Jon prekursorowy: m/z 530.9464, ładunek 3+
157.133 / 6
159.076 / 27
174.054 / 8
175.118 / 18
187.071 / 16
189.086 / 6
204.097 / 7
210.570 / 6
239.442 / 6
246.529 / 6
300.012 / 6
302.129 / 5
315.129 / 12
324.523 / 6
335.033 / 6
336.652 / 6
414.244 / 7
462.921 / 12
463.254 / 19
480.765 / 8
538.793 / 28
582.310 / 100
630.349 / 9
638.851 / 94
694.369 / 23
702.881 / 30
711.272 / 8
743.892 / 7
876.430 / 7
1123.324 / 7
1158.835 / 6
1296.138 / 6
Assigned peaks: a2+ (159.08), y1+ (175.12), b2+ (187.07), b3+ (315.13), internal LSGR (414.24), internal FLTT (463.25), y9++ (538.79), y10++ (582.31), y11++ (638.85), y12-NH3++ (694.37), y12++ (702.88)
Candidate sequences:
1) DAQLSGRPFLTTER (prob. 90%)
PTMs: none
Elemental formula: C68H111N21O23
Calculated monoisotopic mass: 1589.8162 Da
Precursor error: +0.8 ppm
Matched intensity: 72%
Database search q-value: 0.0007
Order not shown by the fragments: D1-A2, G6-E13

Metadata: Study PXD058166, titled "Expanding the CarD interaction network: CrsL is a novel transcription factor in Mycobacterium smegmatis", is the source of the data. The sample analysed here came from Mycolicibacterium smegmatis. The digestion used trypsin. Recorded with HCD fragmentation (instrument: Orbitrap Fusion Lumos).